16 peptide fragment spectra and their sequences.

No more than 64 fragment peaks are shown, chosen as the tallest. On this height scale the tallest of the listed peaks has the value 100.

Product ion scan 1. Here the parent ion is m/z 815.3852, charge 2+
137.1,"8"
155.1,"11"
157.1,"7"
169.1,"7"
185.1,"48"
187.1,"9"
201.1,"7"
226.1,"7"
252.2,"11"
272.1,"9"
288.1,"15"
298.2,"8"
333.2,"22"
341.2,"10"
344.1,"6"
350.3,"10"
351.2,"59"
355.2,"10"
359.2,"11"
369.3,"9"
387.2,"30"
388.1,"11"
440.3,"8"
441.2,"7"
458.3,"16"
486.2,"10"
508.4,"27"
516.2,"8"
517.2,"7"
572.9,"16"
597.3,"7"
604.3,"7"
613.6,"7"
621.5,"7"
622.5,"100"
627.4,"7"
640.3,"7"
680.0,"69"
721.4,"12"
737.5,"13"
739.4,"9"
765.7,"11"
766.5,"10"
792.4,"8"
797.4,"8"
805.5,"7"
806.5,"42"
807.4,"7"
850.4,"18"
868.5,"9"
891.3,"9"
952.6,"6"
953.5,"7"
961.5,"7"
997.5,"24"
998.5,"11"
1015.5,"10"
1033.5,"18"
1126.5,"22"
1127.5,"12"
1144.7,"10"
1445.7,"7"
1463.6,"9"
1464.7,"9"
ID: VGDDVEFEVSSDR[Label:13C(6)15N(4)]R[Label:13C(6)15N(4)]
Estimated probability: 99%
Peak identities: 185.1 is y1, 351.2 is y2, 640.3 is y5, 739.4 is y6, 868.5 is y7, 1015.5 is y8, 508.4 is y8 2+, 1144.7 is y9, 572.9 is y9 2+, 622.5 is y10 2+, 680.0 is y11 2+, 737.5 is y12 2+, 157.1 is b2, 272.1 is b3, 387.2 is b4, 486.2 is b5, 891.3 is b8, 1445.7 is b13, 333.2 is y2-H2O, 721.4 is y6-H2O, 850.4 is y7-H2O, 997.5 is y8-H2O, 1126.5 is y9-H2O, 369.3 is b4-H2O, 597.3 is b6-H2O, 359.2 is a4, 458.3 is a5, 806.5 is precursor-H2O 2+, 388.1 is b4 13C, 998.5 is y8-H2O 13C, 1127.5 is y9-H2O 13C

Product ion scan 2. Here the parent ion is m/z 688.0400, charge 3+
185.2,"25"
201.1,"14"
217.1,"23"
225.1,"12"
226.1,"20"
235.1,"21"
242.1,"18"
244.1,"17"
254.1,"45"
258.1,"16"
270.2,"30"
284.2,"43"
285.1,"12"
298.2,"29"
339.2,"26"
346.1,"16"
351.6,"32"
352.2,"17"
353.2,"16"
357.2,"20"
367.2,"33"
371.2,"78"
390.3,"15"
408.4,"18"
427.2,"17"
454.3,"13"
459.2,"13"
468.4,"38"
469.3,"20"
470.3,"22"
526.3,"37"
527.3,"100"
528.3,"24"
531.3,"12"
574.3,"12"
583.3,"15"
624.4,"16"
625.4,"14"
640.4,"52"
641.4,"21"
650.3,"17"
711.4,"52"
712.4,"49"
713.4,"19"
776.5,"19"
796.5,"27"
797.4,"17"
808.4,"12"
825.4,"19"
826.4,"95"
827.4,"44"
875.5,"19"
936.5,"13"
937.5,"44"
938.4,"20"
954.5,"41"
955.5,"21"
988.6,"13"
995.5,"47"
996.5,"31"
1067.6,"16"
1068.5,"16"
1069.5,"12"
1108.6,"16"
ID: FK[Label:13C(6)15N(2)]PGVISEELQDALGVTDK[Label:13C(6)15N(2)]
Estimated probability: 99%
Peak identities: 270.2 is y2, 371.2 is y3, 470.3 is y4, 527.3 is y5, 640.4 is y6, 711.4 is y7, 826.4 is y8, 1067.6 is y10, 284.2 is b2, 650.3 is b6, 995.5 is b9, 1108.6 is b10, 808.4 is y8-H2O, 936.5 is y9-H2O, 954.5 is y9 or b18 2+, 528.3 is y5 13C, 641.4 is y6 13C, 827.4 is y8 13C, 996.5 is b9 13C

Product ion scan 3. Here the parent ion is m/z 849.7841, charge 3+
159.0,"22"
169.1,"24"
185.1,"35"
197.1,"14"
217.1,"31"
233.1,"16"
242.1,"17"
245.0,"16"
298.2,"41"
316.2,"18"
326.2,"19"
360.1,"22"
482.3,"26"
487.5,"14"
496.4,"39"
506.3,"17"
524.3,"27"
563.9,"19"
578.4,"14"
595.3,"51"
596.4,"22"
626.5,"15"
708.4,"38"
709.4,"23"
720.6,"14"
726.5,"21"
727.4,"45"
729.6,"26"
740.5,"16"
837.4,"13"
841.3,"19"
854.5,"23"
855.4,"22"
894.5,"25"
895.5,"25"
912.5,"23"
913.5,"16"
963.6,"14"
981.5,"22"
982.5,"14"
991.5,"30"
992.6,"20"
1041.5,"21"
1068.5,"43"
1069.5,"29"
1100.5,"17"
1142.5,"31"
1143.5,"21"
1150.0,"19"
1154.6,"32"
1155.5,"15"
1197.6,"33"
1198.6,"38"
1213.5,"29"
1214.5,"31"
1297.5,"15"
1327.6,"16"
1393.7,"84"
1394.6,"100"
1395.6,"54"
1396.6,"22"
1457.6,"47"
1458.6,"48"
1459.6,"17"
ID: K[Label:13C(6)15N(2)]IETFLNHYPVESSWIAPELR[Label:13C(6)15N(4)]
Estimated probability: 99%
Peak identities: 185.1 is y1, 298.2 is y2, 524.3 is y4, 595.3 is y5, 708.4 is y6, 894.5 is y7, 981.5 is y8, 1068.5 is y9, 1197.6 is y10, 1393.7 is y12, 1150.0 is y19 2+, 854.5 is b7, 991.5 is b8, 496.4 is b8 2+, 1154.6 is b9, 626.5 is b10 2+, 506.3 is y4-H2O, 233.1 is b2-NH3, 837.4 is b7-NH3, 740.5 is b6 or b12 2+, 963.6 is y8-H2O or a8, 159.0 is imm(W), 596.4 is y5 13C, 709.4 is y6 13C, 982.5 is y8 13C, 992.6 is b8 13C, 1069.5 is y9 13C, 1155.5 is b9 13C

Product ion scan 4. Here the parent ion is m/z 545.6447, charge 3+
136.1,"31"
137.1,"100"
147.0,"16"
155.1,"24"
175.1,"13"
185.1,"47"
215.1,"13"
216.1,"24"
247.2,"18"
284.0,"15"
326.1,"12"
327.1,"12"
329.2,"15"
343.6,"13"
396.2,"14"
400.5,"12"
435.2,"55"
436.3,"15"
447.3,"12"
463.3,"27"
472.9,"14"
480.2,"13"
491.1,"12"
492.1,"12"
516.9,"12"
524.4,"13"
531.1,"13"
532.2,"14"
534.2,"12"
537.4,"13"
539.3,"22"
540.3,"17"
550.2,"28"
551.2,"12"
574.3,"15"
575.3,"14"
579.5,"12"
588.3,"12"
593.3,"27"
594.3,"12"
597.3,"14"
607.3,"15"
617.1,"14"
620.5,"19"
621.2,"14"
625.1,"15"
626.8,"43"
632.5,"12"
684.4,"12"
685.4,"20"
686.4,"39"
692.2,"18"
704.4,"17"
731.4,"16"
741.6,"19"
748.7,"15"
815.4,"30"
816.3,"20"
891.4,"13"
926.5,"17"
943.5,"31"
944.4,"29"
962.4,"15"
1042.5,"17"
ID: K[Label:13C(6)15N(2)]QSQLVQEK[Label:13C(6)15N(2)]DHLR[Label:13C(6)15N(4)]
Estimated probability: 99%
Peak identities: 185.1 is y1, 435.2 is y3, 550.2 is y4, 686.4 is y5, 815.4 is y6, 943.5 is y7, 1042.5 is y8, 480.2 is b4, 593.3 is b5, 532.2 is y4-H2O, 926.5 is y7-NH3, 436.3 is y3 13C, 551.2 is y4 13C, 594.3 is b5 13C, 816.3 is y6 13C

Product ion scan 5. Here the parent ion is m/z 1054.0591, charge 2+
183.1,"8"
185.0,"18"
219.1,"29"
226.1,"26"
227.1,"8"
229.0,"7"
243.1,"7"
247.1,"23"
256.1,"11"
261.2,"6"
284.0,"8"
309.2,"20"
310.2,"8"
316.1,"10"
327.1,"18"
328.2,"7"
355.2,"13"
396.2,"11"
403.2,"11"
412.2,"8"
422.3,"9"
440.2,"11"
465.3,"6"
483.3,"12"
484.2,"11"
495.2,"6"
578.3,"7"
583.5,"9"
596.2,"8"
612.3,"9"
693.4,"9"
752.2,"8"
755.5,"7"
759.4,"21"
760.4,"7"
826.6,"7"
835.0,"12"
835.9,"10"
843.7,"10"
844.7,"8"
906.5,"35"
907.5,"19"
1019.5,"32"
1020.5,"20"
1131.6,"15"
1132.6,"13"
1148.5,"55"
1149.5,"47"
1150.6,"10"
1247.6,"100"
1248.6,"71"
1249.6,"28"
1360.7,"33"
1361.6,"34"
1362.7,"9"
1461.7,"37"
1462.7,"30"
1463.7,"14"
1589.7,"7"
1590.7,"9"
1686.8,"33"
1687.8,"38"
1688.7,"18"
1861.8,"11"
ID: FVSSPQTIVELFFQEVAR[Label:13C(6)15N(4)]
Estimated probability: 99%
Peak identities: 185.0 is y1, 256.1 is y2, 355.2 is y3, 484.2 is y4, 612.3 is y5, 759.4 is y6, 906.5 is y7, 1019.5 is y8, 1148.5 is y9, 1247.6 is y10, 1360.7 is y11, 1461.7 is y12, 1589.7 is y13, 1686.8 is y14, 247.1 is b2, 835.0 is y14-H2O 2+, 229.0 is b2-H2O, 316.1 is b3-H2O, 403.2 is b4-H2O, 219.1 is a2, 760.4 is y6 13C, 907.5 is y7 13C, 1020.5 is y8 13C, 1149.5 is y9 13C, 1248.6 is y10 13C, 1361.6 is y11 13C, 1462.7 is y12 13C, 1590.7 is y13 13C, 1687.8 is y14 13C

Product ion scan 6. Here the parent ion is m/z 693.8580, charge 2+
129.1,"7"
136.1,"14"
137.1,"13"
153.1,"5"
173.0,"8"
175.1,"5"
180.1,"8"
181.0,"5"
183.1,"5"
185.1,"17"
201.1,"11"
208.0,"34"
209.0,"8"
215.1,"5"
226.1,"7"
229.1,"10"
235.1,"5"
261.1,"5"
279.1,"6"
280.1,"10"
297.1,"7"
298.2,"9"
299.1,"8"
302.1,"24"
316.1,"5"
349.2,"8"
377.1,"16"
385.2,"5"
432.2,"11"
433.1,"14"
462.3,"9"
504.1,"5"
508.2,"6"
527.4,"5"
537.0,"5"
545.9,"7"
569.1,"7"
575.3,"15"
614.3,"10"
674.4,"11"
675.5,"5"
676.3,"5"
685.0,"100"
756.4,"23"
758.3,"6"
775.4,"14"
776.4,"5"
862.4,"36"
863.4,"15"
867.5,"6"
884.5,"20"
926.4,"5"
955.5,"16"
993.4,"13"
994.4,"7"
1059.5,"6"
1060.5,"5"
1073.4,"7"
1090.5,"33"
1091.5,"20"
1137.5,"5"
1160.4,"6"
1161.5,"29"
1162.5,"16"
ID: QPAPMSTVLYNR[Label:13C(6)15N(4)]
Estimated probability: 99%
Peak identities: 185.1 is y1, 299.1 is y2, 462.3 is y3, 575.3 is y4, 674.4 is y5, 775.4 is y6, 862.4 is y7, 432.2 is y7 2+, 993.4 is y8, 1090.5 is y9, 545.9 is y9 2+, 1161.5 is y10, 226.1 is b2, 297.1 is b3, 758.3 is y6-NH3, 1073.4 is y9-NH3, 208.0 is b2-H2O, 279.1 is b3-H2O, 280.1 is b3-NH3, 377.1 is b4-NH3, 508.2 is b5-NH3, 685.0 is precursor-H2O 2+, 136.1 is imm(Y), 675.5 is y5 13C, 776.4 is y6 13C, 863.4 is y7 13C, 994.4 is y8 13C, 1091.5 is y9 13C, 1162.5 is y10 13C

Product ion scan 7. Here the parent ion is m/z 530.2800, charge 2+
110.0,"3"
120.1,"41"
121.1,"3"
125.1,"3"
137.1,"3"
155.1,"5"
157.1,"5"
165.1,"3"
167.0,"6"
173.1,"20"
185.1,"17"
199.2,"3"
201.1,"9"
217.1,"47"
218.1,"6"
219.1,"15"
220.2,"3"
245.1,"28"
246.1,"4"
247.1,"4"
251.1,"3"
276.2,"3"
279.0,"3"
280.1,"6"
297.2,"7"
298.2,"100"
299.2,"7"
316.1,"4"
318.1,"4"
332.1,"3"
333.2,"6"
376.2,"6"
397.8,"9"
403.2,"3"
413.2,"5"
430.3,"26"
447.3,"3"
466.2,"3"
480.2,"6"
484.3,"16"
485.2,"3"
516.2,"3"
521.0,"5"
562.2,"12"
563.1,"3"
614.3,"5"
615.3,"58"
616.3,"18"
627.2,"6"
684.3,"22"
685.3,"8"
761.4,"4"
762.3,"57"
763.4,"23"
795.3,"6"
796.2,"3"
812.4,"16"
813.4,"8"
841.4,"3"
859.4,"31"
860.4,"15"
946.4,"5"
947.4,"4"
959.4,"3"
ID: LSPFMADIR[Label:13C(6)15N(4)]
Estimated probability: 99%
Peak identities: 185.1 is y1, 413.2 is y3, 484.3 is y4, 615.3 is y5, 762.3 is y6, 859.4 is y7, 430.3 is y7 2+, 946.4 is y8, 201.1 is b2, 167.0 is y1-H2O, 466.2 is y4-H2O, 841.4 is y7-H2O, 173.1 is a2, 298.2 is y2 or b3, 120.1 is imm(F), 485.2 is y4 13C, 616.3 is y5 13C, 763.4 is y6 13C, 860.4 is y7 13C

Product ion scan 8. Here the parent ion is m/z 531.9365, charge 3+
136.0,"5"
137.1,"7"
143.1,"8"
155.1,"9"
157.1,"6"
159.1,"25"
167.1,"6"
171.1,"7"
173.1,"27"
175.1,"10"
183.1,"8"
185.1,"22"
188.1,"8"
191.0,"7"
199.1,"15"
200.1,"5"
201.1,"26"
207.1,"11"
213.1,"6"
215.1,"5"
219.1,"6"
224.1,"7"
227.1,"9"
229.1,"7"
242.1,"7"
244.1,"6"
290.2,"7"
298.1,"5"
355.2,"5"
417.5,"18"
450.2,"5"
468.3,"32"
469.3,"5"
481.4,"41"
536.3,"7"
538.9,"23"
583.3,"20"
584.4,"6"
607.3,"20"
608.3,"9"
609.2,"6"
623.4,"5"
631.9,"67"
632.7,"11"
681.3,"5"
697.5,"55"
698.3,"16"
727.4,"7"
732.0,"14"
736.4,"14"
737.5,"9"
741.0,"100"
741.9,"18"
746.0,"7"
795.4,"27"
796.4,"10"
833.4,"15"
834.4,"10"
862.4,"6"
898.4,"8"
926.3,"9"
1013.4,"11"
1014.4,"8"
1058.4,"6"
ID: LSMWDR[Label:13C(6)15N(4)]PDDLIGR[Label:13C(6)15N(4)]
Estimated probability: 99%
Peak identities: 185.1 is y1, 242.1 is y2, 355.2 is y3, 468.3 is y4, 583.3 is y5, 795.4 is y7, 481.4 is y8 2+, 538.9 is y9 2+, 631.9 is y10 2+, 697.5 is y11 2+, 741.0 is y12 2+, 201.1 is b2, 167.1 is y1-H2O, 224.1 is y2-H2O, 450.2 is y4-H2O, 681.3 is y6-NH3, 732.0 is y12-H2O 2+, 183.1 is b2-H2O, 173.1 is a2, 159.1 is imm(W), 469.3 is y4 13C, 584.4 is y5 13C, 796.4 is y7 13C

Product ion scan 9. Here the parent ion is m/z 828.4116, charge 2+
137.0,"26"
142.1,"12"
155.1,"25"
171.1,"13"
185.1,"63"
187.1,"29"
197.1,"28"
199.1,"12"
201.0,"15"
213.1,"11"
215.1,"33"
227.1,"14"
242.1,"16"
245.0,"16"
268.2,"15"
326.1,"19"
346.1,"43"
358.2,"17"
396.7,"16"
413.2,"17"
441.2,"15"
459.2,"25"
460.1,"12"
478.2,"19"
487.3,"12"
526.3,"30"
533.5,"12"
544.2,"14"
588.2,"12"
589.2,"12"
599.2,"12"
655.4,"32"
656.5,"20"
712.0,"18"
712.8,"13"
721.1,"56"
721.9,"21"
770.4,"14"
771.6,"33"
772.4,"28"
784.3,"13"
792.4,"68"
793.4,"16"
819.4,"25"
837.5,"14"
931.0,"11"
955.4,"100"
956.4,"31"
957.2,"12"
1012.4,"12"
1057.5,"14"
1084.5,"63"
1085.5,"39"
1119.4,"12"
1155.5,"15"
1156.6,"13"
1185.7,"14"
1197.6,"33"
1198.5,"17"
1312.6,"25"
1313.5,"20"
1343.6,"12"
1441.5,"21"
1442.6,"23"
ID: LTEDLEYHELLDR[Label:13C(6)15N(4)]
Estimated probability: 99%
Peak identities: 185.1 is y1, 413.2 is y3, 526.3 is y4, 655.4 is y5, 792.4 is y6, 396.7 is y6 2+, 955.4 is y7, 478.2 is y7 2+, 1084.5 is y8, 1197.6 is y9, 1312.6 is y10, 1441.5 is y11, 721.1 is y11 2+, 771.6 is y12 2+, 215.1 is b2, 459.2 is b4, 197.1 is b2-H2O, 326.1 is b3-H2O, 441.2 is b4-H2O, 187.1 is a2, 544.2 is a5, 819.4 is precursor-H2O 2+, 793.4 is y6 13C, 956.4 is y7 13C, 1085.5 is y8 13C, 1198.5 is y9 13C, 1313.5 is y10 13C, 1442.6 is y11 13C

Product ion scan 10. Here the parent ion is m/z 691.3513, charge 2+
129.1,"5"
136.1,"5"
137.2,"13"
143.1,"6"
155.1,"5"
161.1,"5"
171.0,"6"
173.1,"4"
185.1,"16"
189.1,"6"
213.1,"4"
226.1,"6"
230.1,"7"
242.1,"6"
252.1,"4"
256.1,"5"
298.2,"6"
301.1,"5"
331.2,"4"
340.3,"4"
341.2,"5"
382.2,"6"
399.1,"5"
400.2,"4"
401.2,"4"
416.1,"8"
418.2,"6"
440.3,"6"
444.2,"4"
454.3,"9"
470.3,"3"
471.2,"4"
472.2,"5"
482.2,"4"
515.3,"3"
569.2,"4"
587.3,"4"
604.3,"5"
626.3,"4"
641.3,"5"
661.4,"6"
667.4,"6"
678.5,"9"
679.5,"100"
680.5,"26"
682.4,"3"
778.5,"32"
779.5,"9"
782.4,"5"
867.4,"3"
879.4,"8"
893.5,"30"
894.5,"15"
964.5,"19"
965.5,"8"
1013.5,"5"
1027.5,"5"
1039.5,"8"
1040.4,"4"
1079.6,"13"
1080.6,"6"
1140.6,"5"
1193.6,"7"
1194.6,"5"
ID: STNDADVPQGVIR[Label:13C(6)15N(4)]
Estimated probability: 99%
Peak identities: 185.1 is y1, 298.2 is y2, 454.3 is y4, 679.5 is y6, 340.3 is y6 2+, 778.5 is y7, 893.5 is y8, 964.5 is y9, 1079.6 is y10, 1193.6 is y11, 189.1 is b2, 418.2 is b4, 604.3 is b6, 661.4 is y6-H2O, 171.0 is b2-H2O, 401.2 is b4-NH3, 471.2 is b5-H2O, 472.2 is b5-NH3, 587.3 is b6-NH3, 782.4 is b8-H2O, 161.1 is a2, 682.4 is precursor-H2O 2+, 680.5 is y6 13C, 779.5 is y7 13C, 894.5 is y8 13C, 965.5 is y9 13C, 1080.6 is y10 13C, 1194.6 is y11 13C

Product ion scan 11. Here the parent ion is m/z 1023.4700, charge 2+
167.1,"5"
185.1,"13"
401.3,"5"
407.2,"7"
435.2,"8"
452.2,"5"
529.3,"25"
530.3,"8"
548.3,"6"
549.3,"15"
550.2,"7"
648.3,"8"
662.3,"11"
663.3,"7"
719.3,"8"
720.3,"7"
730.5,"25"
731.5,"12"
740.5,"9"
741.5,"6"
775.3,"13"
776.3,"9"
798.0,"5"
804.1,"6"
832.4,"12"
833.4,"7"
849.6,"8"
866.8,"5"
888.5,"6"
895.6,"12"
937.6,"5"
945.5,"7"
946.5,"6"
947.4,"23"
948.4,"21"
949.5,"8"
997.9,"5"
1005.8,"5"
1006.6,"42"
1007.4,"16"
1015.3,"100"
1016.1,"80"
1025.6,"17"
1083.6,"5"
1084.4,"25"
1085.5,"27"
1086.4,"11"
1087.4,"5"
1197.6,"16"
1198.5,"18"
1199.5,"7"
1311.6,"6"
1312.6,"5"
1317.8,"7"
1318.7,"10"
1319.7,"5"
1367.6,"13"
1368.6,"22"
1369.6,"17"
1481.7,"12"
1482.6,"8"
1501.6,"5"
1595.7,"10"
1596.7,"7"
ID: QEGHNLGLLHGDMDQSER[Label:13C(6)15N(4)]
Estimated probability: 99%
Peak identities: 185.1 is y1, 401.3 is y3, 529.3 is y4, 775.3 is y6, 947.4 is y8, 1084.4 is y9, 1197.6 is y10, 1367.6 is y12, 798.0 is y14 2+, 452.2 is b4, 849.6 is b8, 167.1 is y1-H2O, 435.2 is b4-NH3, 548.3 is b5-H2O, 549.3 is b5-NH3, 662.3 is b6-NH3, 719.3 is b7-NH3, 832.4 is b8-NH3, 945.5 is b9-NH3, 1015.3 is precursor-NH3 2+, 530.3 is y4 13C, 550.2 is b5-NH3 13C, 833.4 is b8-NH3 13C, 946.5 is b9-NH3 13C

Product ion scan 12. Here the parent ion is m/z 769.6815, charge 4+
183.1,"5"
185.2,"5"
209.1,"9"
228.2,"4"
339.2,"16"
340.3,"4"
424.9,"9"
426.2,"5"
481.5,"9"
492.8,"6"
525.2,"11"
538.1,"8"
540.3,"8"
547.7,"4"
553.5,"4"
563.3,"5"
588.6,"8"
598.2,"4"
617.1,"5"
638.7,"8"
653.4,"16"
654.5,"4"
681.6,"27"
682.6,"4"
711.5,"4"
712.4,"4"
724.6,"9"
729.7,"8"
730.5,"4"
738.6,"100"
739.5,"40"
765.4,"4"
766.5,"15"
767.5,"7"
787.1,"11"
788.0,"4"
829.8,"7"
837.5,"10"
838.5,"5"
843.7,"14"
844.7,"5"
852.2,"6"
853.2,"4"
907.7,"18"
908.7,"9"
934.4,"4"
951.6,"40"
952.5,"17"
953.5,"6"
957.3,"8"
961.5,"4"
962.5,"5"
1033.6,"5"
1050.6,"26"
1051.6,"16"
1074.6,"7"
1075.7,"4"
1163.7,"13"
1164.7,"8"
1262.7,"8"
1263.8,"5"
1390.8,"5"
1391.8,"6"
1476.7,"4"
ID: HAFEIIHLLTGENPLQVLVNAIINSGPR[Label:13C(6)15N(4)]
Estimated probability: 99%
Peak identities: 185.2 is y1, 339.2 is y3, 426.2 is y4, 540.3 is y5, 653.4 is y6, 766.5 is y7, 837.5 is y8, 951.6 is y9, 1050.6 is y10, 1163.7 is y11, 1262.7 is y12, 1390.8 is y13, 209.1 is b2, 598.2 is b5, 711.5 is b6, 424.9 is b7 2+, 961.5 is b8, 481.5 is b8 2+, 1074.6 is b9, 588.6 is b10 2+, 617.1 is b11 2+, 681.6 is b12 2+, 738.6 is b13 2+, 787.1 is b14 2+, 525.2 is b14 3+, 843.7 is b15 2+, 957.3 is b17 2+, 934.4 is y9-NH3, 1033.6 is y10-NH3, 907.7 is b16 2+ or y25 3+, 654.5 is y6 13C, 767.5 is y7 13C, 838.5 is y8 13C, 952.5 is y9 13C, 1051.6 is y10 13C, 1075.7 is b9 13C, 1164.7 is y11 13C, 1263.8 is y12 13C

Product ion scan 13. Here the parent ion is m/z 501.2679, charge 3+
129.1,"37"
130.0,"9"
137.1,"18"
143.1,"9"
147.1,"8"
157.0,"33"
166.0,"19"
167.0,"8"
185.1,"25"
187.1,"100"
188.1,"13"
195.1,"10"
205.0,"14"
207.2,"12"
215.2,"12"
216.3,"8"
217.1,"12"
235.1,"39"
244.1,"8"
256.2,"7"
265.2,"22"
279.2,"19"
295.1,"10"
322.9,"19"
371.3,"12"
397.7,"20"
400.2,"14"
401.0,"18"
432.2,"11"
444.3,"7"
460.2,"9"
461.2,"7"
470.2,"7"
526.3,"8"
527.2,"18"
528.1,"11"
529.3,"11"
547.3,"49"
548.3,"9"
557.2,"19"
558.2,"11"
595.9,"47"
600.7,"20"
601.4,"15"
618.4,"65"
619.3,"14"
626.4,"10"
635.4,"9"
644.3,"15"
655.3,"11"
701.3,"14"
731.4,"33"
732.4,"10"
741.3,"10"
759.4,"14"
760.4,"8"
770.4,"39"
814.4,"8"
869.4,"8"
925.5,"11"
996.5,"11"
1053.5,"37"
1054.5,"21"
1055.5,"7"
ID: TLPHGAGHLAFSQR[Label:13C(6)15N(4)]
Estimated probability: 99%
Peak identities: 185.1 is y1, 400.2 is y3, 547.3 is y4, 618.4 is y5, 731.4 is y6, 925.5 is y8, 996.5 is y9, 1053.5 is y10, 527.2 is y10 2+, 595.9 is y11 2+, 644.3 is y12 2+, 701.3 is y13 2+, 215.2 is b2, 635.4 is y12-H2O 2+, 187.1 is a2, 548.3 is y4 13C, 619.3 is y5 13C, 732.4 is y6 13C, 1054.5 is y10 13C

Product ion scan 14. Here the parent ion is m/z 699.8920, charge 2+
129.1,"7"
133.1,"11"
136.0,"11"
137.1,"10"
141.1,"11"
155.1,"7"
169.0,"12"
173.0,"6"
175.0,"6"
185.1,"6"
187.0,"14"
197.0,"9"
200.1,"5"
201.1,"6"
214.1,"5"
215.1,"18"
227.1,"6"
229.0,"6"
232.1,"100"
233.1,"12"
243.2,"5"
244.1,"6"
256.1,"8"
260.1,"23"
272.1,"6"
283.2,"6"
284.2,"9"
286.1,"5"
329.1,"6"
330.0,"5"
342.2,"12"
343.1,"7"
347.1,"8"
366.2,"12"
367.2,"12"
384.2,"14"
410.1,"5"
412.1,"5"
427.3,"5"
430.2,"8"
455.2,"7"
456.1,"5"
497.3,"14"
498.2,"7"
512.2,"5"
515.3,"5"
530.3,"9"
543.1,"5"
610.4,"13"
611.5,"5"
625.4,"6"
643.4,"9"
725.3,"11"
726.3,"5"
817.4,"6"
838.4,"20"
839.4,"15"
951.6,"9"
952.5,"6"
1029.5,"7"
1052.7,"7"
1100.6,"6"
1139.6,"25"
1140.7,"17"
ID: C[Carbamidomethyl]VSTLLDLIQTK[Label:13C(6)15N(2)]
Estimated probability: 99%
Peak identities: 155.1 is y1, 256.1 is y2, 384.2 is y3, 497.3 is y4, 610.4 is y5, 725.3 is y6, 838.4 is y7, 951.6 is y8, 1052.7 is y9, 1139.6 is y10, 260.1 is b2, 347.1 is b3, 366.2 is y3-H2O, 367.2 is y3-NH3, 329.1 is b3-H2O, 430.2 is b4-H2O, 543.1 is b5-H2O, 133.1 is a1, 232.1 is a2, 611.5 is y5 13C, 726.3 is y6 13C, 952.5 is y8 13C, 1140.7 is y10 13C

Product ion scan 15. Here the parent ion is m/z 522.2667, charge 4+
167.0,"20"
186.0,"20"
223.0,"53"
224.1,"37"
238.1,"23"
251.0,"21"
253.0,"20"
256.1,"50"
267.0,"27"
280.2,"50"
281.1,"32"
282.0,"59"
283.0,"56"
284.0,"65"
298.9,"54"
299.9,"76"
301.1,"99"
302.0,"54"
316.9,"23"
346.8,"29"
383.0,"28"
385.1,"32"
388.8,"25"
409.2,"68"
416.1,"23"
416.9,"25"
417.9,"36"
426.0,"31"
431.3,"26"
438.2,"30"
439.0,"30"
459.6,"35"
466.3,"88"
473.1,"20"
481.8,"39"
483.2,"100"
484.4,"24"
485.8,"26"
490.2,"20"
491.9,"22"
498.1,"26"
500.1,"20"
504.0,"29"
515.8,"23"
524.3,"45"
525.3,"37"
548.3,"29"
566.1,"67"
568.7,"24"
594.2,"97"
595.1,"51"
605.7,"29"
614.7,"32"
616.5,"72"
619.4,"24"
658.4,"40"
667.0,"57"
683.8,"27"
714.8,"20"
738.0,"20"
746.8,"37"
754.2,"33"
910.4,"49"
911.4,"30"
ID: R[Label:13C(6)15N(4)]LEGQC[Carbamidomethyl]TALHHDK[Label:13C(6)15N(2)]HETK[Label:13C(6)15N(2)]
Estimated probability: 99%
Peak identities: 256.1 is y2, 385.1 is y3, 658.4 is y5, 910.4 is y7, 524.3 is y8 2+, 616.5 is y10 2+, 667.0 is y11 2+, 746.8 is y12 2+, 280.2 is b2, 409.2 is b3, 466.3 is b4, 594.2 is b5, 754.2 is b6, 714.8 is b12 2+, 238.1 is y2-H2O, 738.0 is y12-H2O 2+, 595.1 is b5 13C, 911.4 is y7 13C

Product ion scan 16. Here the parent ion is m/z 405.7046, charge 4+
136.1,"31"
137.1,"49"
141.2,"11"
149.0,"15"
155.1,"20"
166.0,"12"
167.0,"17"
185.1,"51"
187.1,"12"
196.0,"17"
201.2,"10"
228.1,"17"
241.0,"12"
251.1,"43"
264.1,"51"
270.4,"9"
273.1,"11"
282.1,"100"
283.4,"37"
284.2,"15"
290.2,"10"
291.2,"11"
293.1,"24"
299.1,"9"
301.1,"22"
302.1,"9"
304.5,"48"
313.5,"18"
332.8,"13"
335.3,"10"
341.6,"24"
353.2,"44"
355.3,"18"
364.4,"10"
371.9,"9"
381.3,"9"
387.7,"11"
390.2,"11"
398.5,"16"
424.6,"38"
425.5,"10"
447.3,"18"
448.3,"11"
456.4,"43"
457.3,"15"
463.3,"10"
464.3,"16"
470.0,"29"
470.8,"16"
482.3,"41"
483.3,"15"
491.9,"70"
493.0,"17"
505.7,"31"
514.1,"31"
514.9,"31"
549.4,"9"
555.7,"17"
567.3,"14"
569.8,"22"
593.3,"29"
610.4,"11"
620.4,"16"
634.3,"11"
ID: R[Label:13C(6)15N(4)]DHR[Label:13C(6)15N(4)]PPC[Carbamidomethyl]AQEAPR[Label:13C(6)15N(4)]
Estimated probability: 99%
Peak identities: 185.1 is y1, 353.2 is y3, 482.3 is y4, 610.4 is y5, 293.1 is b4 2+, 390.2 is b6 2+, 505.7 is b8 2+, 569.8 is b9 2+, 634.3 is b10 2+, 464.3 is y4-H2O, 264.1 is y2-H2O or b2-H2O, 282.1 is y2 or b2, 341.6 is b5 2+ or y6 2+, 483.3 is y4 13C

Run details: The specimen is from Homo sapiens. Data acquired on Orbitrap Fusion. Fragment m/z values are accurate only to about 0.5.